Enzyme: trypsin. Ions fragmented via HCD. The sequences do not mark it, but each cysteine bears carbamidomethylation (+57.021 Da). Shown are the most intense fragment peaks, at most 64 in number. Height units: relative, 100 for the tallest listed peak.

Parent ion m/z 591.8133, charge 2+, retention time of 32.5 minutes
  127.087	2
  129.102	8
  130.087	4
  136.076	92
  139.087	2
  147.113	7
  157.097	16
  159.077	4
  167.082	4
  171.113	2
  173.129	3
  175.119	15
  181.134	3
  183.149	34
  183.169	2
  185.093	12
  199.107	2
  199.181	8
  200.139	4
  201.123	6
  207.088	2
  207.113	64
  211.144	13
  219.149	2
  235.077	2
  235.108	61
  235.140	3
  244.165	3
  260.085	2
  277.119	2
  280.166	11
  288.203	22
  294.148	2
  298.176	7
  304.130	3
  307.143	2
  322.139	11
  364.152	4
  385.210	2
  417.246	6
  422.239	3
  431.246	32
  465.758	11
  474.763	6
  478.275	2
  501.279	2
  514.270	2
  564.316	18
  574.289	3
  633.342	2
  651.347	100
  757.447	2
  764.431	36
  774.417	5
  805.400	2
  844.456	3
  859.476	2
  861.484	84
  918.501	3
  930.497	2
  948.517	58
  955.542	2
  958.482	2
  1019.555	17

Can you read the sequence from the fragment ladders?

Precursor: m/z 591.8133; charge: 2+; neutral mass: 1181.612 Da.

We read the y series from the C-terminus, starting from water plus a proton (19.018):
y1 175.119: +156.101 = R
y2 288.203: +113.084 = L/I
y3 417.246: +129.043 = E
y4 564.316: +147.070 = F
y5 651.347: +87.031 = S
y6 764.431: +113.084 = L/I
y7 861.484: +97.053 = P
y8 948.517: +87.033 = S
y9 1019.555: +71.038 = A
Last y ion to MH+: 163.06 = Y

b ladder, starting at 1.007 for a proton, read from the N-terminus:
b2 235.108: +234.101 = a gap that could be A + Y, or F + S, or H + P
b3 322.139: +87.031 = S

matched_peptide = YASPISFEIR; calculated_mass = 1181.608 Da. The masses do not tell L from I, so that choice is not read from the ladders.

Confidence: secure, 99%
Peak assignments: 175.12: y1+ | 288.20: y2+ | 417.25: y3+ | 564.32: y4+ | 651.35: y5+ | 764.43: y6+ | 861.48: y7+ | 431.25: y7++ | 948.52: y8+ | 474.76: y8++ | 1019.56: y9+ | 235.11: b2+ | 322.14: b3+ | 633.34: y5-H2O+ | 844.46: y7-NH3+ | 422.24: y7-H2O++ | 930.50: y8-H2O+ | 465.76: y8-H2O++ | 501.28: y9-H2O++ | 304.13: b3-H2O+ | 514.27: b5-H2O+ | 207.11: a2+ | 294.15: a3+ | 157.10: int. SP-CO | 159.08: int. AS | 167.08: int. SP-H2O | 173.13: int. IS-CO | 183.15: int. PI-CO | 185.09: int. SP | 201.12: int. IS | 211.14: int. PI | 277.12: int. FE | 280.17: int. SPI-H2O | 298.18: int. SPI | 364.15: int. SFE | 385.21: int. SPIS | 574.29: int. PISFE | 136.08: Y immonium